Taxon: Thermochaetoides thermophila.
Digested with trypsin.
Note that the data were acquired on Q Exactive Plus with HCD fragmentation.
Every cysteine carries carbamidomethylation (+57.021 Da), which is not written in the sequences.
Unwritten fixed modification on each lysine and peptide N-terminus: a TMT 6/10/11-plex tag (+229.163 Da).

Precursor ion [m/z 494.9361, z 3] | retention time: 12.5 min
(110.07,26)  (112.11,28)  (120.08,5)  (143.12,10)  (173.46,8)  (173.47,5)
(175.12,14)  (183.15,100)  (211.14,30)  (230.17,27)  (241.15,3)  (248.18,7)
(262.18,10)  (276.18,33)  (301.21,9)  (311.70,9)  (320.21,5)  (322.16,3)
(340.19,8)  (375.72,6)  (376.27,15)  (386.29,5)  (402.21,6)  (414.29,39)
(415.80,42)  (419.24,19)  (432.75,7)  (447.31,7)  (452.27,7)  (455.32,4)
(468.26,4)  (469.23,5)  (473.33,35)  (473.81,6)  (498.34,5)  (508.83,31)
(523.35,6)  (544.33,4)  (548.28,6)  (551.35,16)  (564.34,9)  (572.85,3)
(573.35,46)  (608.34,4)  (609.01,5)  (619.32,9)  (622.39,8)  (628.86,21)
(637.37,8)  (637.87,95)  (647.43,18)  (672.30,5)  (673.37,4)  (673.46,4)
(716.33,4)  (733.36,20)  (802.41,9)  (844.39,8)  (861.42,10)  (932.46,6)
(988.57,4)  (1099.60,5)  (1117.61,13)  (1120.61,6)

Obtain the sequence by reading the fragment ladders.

The precursor is at m/z 494.9361, its charge is 3+, and its neutral mass is 1481.786 Da.

Reading from the C-terminal end, the y series starts at water plus a proton (19.018):
y1 175.12: +156.10 = R
y3 419.24: +244.12 = possibly F + P, or L/I + M (order not shown)
y4 548.28: +129.04 = E
y5 619.32: +71.04 = A
y6 733.36: +114.04 = N
y7 861.42: +128.06 = Q
y8 932.46: +71.04 = A
Difference between MH+ and the last y ion: 550.33 = residues left unassigned

With a proton (1.007) as the starting point, the b ladder from the N-terminus reads:
b1 301.21: +300.20 = A with the terminal +229.16
b2 414.29: +113.08 = L/I
b3 551.35: +137.06 = H
b4 622.39: +71.04 = A

From these steps alone: ALHAQNAE{244.12}R. Each L may be isoleucine.

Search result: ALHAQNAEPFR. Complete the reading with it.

PF weighs 244.121, for the gap of 244.12.
The peptide's calculated mass is 1481.794 Da.

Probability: 99%
Fragment annotation: 414.29 [b2], 276.18 [b3²⁺], 230.17 [tag ion], 110.07 [imm(H)], 733.36 [y6], 419.24 [y3], 551.35 [b3], 175.12 [y1], 861.42 [y7], 619.32 [y5], 301.21 [b1], 311.70 [b4²⁺], 622.39 [b4], 844.39 [y7-NH3], 432.75 [b6²⁺], 932.46 [y8], 523.35 [a3], 402.21 [y3-NH3], 548.28 [y4], 375.72 [b5²⁺], 386.29 [a2], 120.08 [imm(F)], 716.33 [y6-NH3], 468.26 [b7²⁺]